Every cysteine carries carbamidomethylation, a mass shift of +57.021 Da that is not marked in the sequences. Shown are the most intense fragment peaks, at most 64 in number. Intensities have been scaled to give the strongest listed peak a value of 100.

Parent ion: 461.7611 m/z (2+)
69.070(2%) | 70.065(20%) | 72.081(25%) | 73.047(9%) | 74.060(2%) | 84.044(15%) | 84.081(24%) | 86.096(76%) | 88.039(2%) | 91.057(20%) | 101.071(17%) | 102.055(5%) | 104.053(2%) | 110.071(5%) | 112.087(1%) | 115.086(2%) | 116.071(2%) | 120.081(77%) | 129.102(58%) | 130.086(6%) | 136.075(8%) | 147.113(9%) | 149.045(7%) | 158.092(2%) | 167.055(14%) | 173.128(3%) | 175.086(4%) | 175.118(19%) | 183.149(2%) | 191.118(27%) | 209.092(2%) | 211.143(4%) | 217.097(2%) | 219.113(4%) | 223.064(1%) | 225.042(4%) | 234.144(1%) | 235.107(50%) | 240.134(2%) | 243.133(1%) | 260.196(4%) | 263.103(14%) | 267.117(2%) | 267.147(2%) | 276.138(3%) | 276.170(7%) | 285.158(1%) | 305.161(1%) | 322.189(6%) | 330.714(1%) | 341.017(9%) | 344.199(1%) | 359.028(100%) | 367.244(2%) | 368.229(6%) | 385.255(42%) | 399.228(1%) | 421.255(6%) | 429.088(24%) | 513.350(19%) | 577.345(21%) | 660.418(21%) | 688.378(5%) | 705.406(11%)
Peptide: DFFKPLR, 80%
Precursor neutral mass: 921.508 Da
Identified fragments: F immonium = 120.081; L/I immonium = 86.096; a2 = 235.107; y3 = 385.255; K-NH3 immonium = 84.081; y5 = 660.418; P immonium = 70.065; y4 = 513.350; y1 = 175.118; b2 = 263.103; internal FK = 276.170; y3-NH3 = 368.229; internal PL = 211.143; internal PL-CO = 183.149; a1 = 88.039; y1-NH3 = 158.092; y3-H2O = 367.244; R-NH3 immonium = 112.087; y5²⁺ = 330.714

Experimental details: Sample conditions: organism: Helicobacter pylori. Proteolysis: trypsin.